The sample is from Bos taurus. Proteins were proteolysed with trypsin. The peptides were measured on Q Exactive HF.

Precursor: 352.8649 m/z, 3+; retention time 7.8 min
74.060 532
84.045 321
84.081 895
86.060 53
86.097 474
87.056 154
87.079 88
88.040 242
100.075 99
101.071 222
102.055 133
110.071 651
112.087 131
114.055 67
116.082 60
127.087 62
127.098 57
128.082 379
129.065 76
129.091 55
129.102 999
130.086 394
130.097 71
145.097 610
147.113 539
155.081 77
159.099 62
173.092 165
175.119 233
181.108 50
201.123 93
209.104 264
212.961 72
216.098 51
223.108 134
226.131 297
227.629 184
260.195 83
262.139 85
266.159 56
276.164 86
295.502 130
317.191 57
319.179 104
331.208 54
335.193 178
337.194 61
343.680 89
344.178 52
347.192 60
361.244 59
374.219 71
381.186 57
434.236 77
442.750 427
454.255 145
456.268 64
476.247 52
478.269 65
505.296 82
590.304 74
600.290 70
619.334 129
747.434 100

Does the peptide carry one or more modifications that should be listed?
No modification to report.

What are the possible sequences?
1) TAHKNGSTLK (0.99)

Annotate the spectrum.
y1-H2O = 129.102, K-NH3 immonium = 84.081, H immonium = 110.071, a2 = 145.097, y1 = 147.113, y1++ = 74.060, L/I immonium = 86.097, y8++ = 442.750, y1-NH3 = 130.086, b2 = 173.092, N immonium = 87.056, y8+++ = 295.502, y6 = 619.334, y9+++ = 319.179, y7 = 747.434, y2 = 260.195, y5 = 505.296, b2-H2O = 155.081, y8-NH3++ = 434.236, y7++ = 374.219, y9++ = 478.269, precursor-NH3+++ = 347.192, y3 = 361.244